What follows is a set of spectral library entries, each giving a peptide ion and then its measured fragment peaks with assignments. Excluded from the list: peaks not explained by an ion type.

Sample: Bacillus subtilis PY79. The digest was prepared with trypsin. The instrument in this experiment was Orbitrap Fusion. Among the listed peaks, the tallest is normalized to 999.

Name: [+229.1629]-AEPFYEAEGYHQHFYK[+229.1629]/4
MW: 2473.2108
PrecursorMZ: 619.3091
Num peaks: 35
101.0717 25 immonium Q
102.0551 77 immonium E
110.0714 207 immonium H
120.0809 213 immonium F
136.0759 760 immonium Y
230.1707 261 whole tag
265.1193 39 int YE-CO
273.2133 46 a1
293.1141 67 int YE
301.1313 25 int YH
301.2082 130 b1
358.1525 43 int GYH
376.2769 314 y1
402.2561 85 a2
430.2513 659 b2
486.2109 32 int GYHQ
527.3049 352 b3
539.3412 419 y2
646.3790 403 a4
674.3738 999 b4
686.4102 420 y3
809.4424 74 a5
823.4700 537 y4
837.4374 226 b5
934.5053 94 y5-NH3
951.5286 144 y5
966.4848 100 b6
1088.5901 207 y6
1308.6748 152 y8
1419.7047 79 y9-H2O
1437.7162 107 y9
1508.7548 220 y10
1619.7830 87 y11-H2O
1637.8037 163 y11
1800.8563 52 y12
Conf.: 0.99